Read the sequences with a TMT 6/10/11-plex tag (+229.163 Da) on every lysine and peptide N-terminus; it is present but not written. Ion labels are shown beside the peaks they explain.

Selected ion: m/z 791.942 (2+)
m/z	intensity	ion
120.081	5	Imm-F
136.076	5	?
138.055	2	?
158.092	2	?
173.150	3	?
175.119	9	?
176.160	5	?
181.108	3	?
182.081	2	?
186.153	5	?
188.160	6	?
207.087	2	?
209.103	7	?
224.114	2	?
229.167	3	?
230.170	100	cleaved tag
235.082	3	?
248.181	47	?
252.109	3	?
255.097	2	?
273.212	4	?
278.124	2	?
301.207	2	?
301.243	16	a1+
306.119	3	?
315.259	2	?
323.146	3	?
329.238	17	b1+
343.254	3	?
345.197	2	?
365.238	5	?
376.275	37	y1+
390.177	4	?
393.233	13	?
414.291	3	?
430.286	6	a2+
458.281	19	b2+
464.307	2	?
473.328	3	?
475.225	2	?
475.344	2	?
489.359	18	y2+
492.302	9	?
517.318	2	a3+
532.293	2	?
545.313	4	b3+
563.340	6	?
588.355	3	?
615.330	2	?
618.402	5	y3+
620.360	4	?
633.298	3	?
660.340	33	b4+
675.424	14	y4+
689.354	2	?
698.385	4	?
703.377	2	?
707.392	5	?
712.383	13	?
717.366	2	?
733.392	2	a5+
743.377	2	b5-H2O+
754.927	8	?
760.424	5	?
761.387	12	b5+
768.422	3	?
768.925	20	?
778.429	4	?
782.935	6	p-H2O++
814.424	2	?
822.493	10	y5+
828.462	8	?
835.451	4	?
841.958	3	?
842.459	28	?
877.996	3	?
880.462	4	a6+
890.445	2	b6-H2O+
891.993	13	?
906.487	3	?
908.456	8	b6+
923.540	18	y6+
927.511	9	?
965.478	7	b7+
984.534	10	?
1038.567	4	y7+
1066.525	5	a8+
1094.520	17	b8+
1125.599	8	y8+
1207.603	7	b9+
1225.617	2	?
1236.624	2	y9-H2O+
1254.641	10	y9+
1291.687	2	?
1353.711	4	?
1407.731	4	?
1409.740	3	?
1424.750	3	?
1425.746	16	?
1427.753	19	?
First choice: VESDTFGELK
Assignment confidence: very high
Other possibilities: n/a
Formula: C65[13C]8H117N13[15N]2O23; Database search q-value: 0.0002; Protein match: fumarate hydratase (Fum1, Q8SXM1); Species: Drosophila melanogaster; Measured neutral mass: 1581.869 Da; Order not fixed by the main ion series: none

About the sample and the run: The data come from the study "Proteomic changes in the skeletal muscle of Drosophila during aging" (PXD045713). Sample source (organism): Drosophila melanogaster. The sample: run type: fraction series; strain: w1118; material: thorax (skeletal muscle), male; mixed conditions: age 1 week and 8 weeks; fraction: 11. Digested with trypsin. Which instrument and fragmentation? Orbitrap Fusion and HCD.